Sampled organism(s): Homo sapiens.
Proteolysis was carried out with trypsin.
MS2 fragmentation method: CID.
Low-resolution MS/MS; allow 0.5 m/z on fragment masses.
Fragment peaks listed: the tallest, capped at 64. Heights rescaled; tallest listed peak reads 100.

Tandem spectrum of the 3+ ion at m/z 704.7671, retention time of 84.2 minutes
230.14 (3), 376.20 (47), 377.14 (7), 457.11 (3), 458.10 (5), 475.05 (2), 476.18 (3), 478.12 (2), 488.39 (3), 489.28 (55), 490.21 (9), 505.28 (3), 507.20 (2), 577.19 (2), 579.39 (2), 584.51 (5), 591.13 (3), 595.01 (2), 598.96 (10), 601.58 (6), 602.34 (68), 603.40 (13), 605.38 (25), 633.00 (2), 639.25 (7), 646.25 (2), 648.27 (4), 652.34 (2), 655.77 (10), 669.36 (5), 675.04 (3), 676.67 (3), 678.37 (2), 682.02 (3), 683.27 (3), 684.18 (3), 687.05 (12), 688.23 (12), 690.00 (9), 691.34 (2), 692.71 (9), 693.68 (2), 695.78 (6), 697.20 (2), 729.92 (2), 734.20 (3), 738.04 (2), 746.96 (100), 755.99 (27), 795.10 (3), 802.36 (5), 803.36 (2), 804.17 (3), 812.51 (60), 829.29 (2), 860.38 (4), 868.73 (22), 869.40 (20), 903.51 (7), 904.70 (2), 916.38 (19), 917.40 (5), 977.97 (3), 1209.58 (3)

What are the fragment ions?
| m/z | ion |
|---|---|
| 376.20 | y1 |
| 489.28 | y2 |
| 602.34 | y3 |
| 903.51 | y6 |
| 598.96 | y9 2+ |
| 457.11 | b2 |
| 669.36 | b4 |
| 916.38 | b6 |
| 507.20 | b7 2+ |
| 1209.58 | b9 |
| 605.38 | b9 2+ |
| 655.77 | b10 2+ |
| 755.99 | b12 2+ |
| 812.51 | b13 2+ |
| 868.73 | b14 2+ |
| 652.34 | b4-NH3 |
| 746.96 | b12-H2O 2+ |
| 377.14 | y1 isotope |
| 490.21 | y2 isotope |
| 603.40 | y3 isotope |
| 904.70 | y6 isotope |
| 917.40 | b6 isotope |

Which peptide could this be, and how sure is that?
[+229.1629]-LNIVSC[+57.0215]PPVTTVLIK[+229.1629]
Reliability: almost certain, 99%

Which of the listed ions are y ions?
y1, y2, y3, y6 and y9.

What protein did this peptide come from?
Amyloid-beta A4 precursor protein-binding family A member 2 (APBA2, Q99767), residues 649 to 663.